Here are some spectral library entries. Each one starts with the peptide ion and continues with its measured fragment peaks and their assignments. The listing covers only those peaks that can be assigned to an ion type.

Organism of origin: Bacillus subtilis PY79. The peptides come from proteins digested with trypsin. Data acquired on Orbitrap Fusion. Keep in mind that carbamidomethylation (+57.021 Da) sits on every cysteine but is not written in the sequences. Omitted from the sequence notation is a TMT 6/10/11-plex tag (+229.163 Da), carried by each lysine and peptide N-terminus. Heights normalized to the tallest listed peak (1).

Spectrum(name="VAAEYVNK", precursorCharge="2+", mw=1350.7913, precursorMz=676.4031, ms2={136.0760: (0.03, "Imm-Y"), 230.1708: (1.00, "tag ion"), 272.1250: (0.04, "internal-AAE"), 301.2447: (0.28, "a1"), 329.2397: (0.31, "b1"), 372.2821: (0.06, "a2"), 376.2769: (0.17, "y1"), 400.2771: (0.27, "b2"), 435.1889: (0.03, "internal-AAEY"), 443.3193: (0.04, "a3"), 471.3144: (0.19, "b3"), 473.2935: (0.04, "y2-17"), 490.3203: (0.25, "y2"), 572.3625: (0.10, "y3-17"), 589.3889: (0.15, "y3"), 600.3573: (0.45, "b4"), 735.4257: (0.11, "y4-17"), 752.4525: (0.16, "y4"), 763.4211: (0.31, "b5"), 834.4941: (0.04, "a6"), 862.4897: (0.17, "b6"), 881.4954: (0.10, "y5"), 952.5321: (0.12, "y6"), 976.5320: (0.06, "b7"), 1023.5690: (0.21, "y7")})
Assignment confidence: 99%

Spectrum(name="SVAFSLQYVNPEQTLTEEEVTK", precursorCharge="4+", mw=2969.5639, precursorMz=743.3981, ms2={120.0810: (0.09, "Imm-F"), 136.0759: (0.39, "Imm-Y"), 212.1034: (0.08, "internal-NP"), 227.1031: (0.11, "internal-PE"), 230.1707: (0.19, "tag ion"), 231.0980: (0.08, "internal-TE"), 341.1465: (0.07, "internal-NPE"), 355.1621: (0.20, "internal-PEQ"), 376.2767: (0.47, "y1"), 416.2719: (0.12, "b2"), 456.2104: (0.08, "internal-PEQT"), 477.3248: (1.00, "y2"), 487.3093: (0.35, "b3"), 576.3936: (0.43, "y3"), 634.3781: (0.43, "b4"), 703.3998: (0.69, "b5-18"), 705.4359: (0.24, "y4"), 721.4103: (0.93, "b5"), 834.4894: (0.60, "b6"), 934.5580: (0.08, "a7"), 962.5532: (0.85, "b7"), 1064.5698: (0.25, "y7"), 1125.6165: (0.39, "b8"), 1177.6534: (0.09, "y8"), 1224.6854: (0.17, "b9"), 1278.7028: (0.08, "y9"), 1338.7284: (0.15, "b10")})
Assignment confidence: 99%

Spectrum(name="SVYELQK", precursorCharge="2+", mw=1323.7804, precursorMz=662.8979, ms2={136.0760: (0.03, "Imm-Y"), 230.1707: (0.56, "tag ion"), 289.2081: (0.08, "a1"), 317.2031: (0.27, "b1"), 376.2768: (0.24, "y1"), 388.2768: (0.11, "a2"), 398.2615: (0.03, "b2-18"), 416.2719: (0.22, "b2"), 487.3088: (0.03, "y2-17"), 504.3358: (0.17, "y2"), 551.3406: (0.04, "a3"), 579.3359: (0.17, "b3"), 617.4201: (0.19, "y3"), 653.8954: (0.03, "precursor-18^2"), 680.3828: (0.09, "a4"), 708.3785: (0.44, "b4"), 746.4632: (0.12, "y4"), 793.4672: (0.06, "a5"), 821.4630: (0.20, "b5"), 909.5267: (0.19, "y5"), 921.5269: (0.02, "a6"), 949.5206: (0.10, "b6"), 1008.5933: (0.08, "y6"), 1324.7906: (1.00, "precursor")})
Assignment confidence: 99%

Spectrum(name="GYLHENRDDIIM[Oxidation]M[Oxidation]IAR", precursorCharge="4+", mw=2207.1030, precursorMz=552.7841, ms2={110.0714: (0.10, "Imm-H"), 136.0758: (0.04, "Imm-Y"), 175.1192: (0.04, "y1"), 230.1706: (0.09, "tag ion"), 359.2416: (0.03, "y3"), 422.2614: (0.02, "a2"), 442.2787: (0.06, "y4-64"), 450.2565: (0.08, "b2"), 535.3466: (0.03, "a3"), 563.3412: (0.10, "b3"), 589.3154: (0.06, "y5-64"), 700.4053: (0.04, "b4"), 1214.6169: (0.04, "b8"), 1312.6194: (0.06, "b9-17"), 1329.6482: (1.00, "b9"), 1527.8138: (0.03, "a11"), 1555.8145: (0.04, "b11")})
Assignment confidence: 99%